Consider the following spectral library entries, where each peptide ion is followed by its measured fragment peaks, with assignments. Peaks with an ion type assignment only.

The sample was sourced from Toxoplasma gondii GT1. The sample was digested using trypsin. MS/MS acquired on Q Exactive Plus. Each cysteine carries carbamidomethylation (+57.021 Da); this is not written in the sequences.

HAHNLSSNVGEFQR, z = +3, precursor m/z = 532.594
  110.072 [27] <immonium H>
  120.081 [14] <immonium F>
  175.119 [19] <y1>
  202.082 [6] <SN internal>
  209.104 [9] <b2>
  230.606 [33] <b4^2>
  252.110 [7] <HN internal>
  286.150 [8] <y2-17>
  287.148 [24] <b5^2>
  321.659 [19] <b6-18^2>
  328.151 [19] <b3-18>
  330.664 [18] <b6^2>
  346.161 [9] <b3>
  365.173 [11] <b7-18^2>
  374.183 [5] <b7^2>
  422.196 [18] <b8-18^2>
  431.201 [16] <b8^2>
  450.246 [23] <y3>
  460.204 [22] <b4>
  573.288 [13] <b5>
  579.288 [15] <y4>
  636.309 [100] <y5>
  729.346 [5] <b7-18>
  735.377 [19] <y6>
  849.424 [12] <y7>
  861.395 [15] <b8>
  919.433 [5] <y8-17>
  936.450 [18] <y8>
  1006.459 [8] <y9-17>
  1023.484 [12] <y9>
Assignment confidence: secure

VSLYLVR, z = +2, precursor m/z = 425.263
  72.081 [100] <immonium V>
  86.097 [71] <immonium L/I>
  136.076 [12] <immonium Y>
  159.113 [19] <a2>
  173.129 [6] <SL-28 internal>
  175.119 [16] <y1>
  185.164 [2] <LV-28 internal>
  187.107 [15] <b2>
  201.124 [2] <SL internal>
  213.159 [5] <LV internal>
  249.160 [5] <LY-28 internal>
  257.161 [3] <y2-17>
  274.187 [6] <y2>
  277.155 [4] <LY internal>
  282.181 [5] <b3-18>
  364.188 [2] <SLY internal>
  370.245 [2] <y3-17>
  387.271 [15] <y3>
  533.305 [3] <y4-17>
  550.333 [27] <y4>
  663.418 [22] <y5>
  750.449 [22] <y6>
Assignment confidence: secure

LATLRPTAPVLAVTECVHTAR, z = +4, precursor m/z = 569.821
  157.133 [46] <a2>
  169.133 [61] <PV-28 internal>
  171.112 [13] <AV internal>
  173.129 [21] <VT-28 internal>
  175.118 [46] <y1>
  185.128 [59] <b2>
  197.127 [15] <PV internal>
  201.123 [49] <VT internal>
  270.145 [14] <PTA internal>
  272.161 [11] <AVT internal>
  347.203 [13] <y3>
  403.743 [15] <b8-18^2>
  461.286 [16] <b9^2>
  484.263 [77] <y4>
  487.232 [59] <y8^2>
  510.814 [22] <b10^2>
  536.766 [52] <y9^2>
  572.285 [14] <y10^2>
  583.338 [13] <y5>
  743.361 [75] <y6>
  824.494 [90] <b8>
  872.406 [25] <y7>
  973.453 [100] <y8>
  992.626 [15] <a10>
  1020.615 [67] <b10>
  1072.523 [23] <y9>
  1143.541 [23] <y10>
Assignment confidence: secure